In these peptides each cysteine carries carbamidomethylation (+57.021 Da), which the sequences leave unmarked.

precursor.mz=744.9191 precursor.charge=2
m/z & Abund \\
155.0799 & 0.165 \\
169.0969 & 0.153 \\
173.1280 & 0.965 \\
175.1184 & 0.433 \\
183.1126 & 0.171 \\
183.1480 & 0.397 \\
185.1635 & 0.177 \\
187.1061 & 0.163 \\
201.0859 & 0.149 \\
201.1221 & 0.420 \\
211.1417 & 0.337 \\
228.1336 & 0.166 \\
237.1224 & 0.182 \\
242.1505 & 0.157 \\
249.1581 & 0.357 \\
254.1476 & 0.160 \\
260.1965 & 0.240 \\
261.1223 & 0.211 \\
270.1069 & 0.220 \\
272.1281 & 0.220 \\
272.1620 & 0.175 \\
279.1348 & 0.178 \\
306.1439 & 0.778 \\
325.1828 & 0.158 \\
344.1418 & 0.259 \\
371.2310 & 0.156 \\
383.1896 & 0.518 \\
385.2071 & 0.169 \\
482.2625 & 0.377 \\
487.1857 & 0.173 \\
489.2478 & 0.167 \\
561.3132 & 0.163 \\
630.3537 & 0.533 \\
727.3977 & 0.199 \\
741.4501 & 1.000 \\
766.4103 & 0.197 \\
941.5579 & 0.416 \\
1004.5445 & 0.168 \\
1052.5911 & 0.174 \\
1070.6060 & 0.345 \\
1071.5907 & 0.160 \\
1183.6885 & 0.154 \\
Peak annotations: y2+ +LK = 260.20, y7+ = 741.45, y7++ = 371.23, y9+ +SL = 941.56, y10+ +E = 1070.61, y11+ +I = 1183.69, b3+ +AAY = 306.14, y10-H2O+ = 1052.59, PGD internal = 270.11, LPGD internal = 383.19, GDLV internal = 385.21, PGDLV internal = 482.26
Likeliest peptide: AAYIESLPGDLVLK, probable, 90%
Chemical formula: C69H113N15O21; Calculated monoisotopic mass: 1487.8235 Da; Intensity explained: 38%; Bonds covered: 5 of 13; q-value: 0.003; From protein: Cytochrome c553 (Rmet_0988, Q1LPQ2); Specificity: one end was not made by the enzyme

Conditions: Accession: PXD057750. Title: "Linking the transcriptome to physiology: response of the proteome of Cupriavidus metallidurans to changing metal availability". Species of origin: Cupriavidus metallidurans CH34. Experimental condition: medium: Tris-buffered mineral salt medium with sodium gluconate. Proteins were cut into peptides with trypsin. Instrument: Orbitrap Exploris 480, HCD.